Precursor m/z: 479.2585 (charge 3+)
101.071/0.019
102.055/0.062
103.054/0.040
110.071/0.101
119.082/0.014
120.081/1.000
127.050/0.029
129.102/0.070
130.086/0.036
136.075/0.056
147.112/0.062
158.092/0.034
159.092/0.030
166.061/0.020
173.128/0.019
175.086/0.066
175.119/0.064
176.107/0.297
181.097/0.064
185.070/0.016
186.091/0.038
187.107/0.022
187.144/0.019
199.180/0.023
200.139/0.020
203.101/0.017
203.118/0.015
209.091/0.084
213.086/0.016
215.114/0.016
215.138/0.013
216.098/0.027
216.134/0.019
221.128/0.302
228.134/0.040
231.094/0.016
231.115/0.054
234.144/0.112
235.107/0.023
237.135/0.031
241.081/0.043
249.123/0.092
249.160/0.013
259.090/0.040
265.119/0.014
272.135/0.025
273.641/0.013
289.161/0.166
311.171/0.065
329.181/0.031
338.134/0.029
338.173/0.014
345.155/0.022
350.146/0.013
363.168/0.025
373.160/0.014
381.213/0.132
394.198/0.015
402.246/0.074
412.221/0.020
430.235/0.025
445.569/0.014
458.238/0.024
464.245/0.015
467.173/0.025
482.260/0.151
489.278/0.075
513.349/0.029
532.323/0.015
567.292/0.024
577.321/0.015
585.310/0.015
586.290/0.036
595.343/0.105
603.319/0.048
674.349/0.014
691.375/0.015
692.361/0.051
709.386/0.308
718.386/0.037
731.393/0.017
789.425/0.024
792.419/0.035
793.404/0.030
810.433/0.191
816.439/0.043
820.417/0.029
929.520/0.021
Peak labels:
* 102.055 = imm E
* 129.102 = y_1-H2O
* 130.086 = y_1-NH3
* 136.075 = imm Y
* 147.112 = y_1
* 187.144 = a_2
* 200.139 = y_3-NH3^2+
* 215.138 = b_2
* 513.349 = y_4
* 718.386 = p^2+
* 816.439 = y_6
* 929.520 = y_7
Peptide candidates:
1. ITEYLC[+71.0371]EPLRK (0.40)
Neutral mass: 1434.754 Da

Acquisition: Taxonomy: Mus musculus. Anti-Anks3 immunoprecipitation with Protein G magnetic beads; SDS-PAGE, 75 kDa band excised, in-gel reduction, alkylation and trypsin digestion; nanoACQUITY C18 nanoLC, Orbitrap HCD MS/MS, label-free quantitation, triplicate injections. Sample details: strain: Pkd1 flox/flox; Pax8rtTA; TetOCre; material: primary kidney cell culture; extract: anti-Anks3 immunoprecipitate, 75 kDa gel band. The peptides come from proteins digested with trypsin. Data acquired on Q Exactive Plus.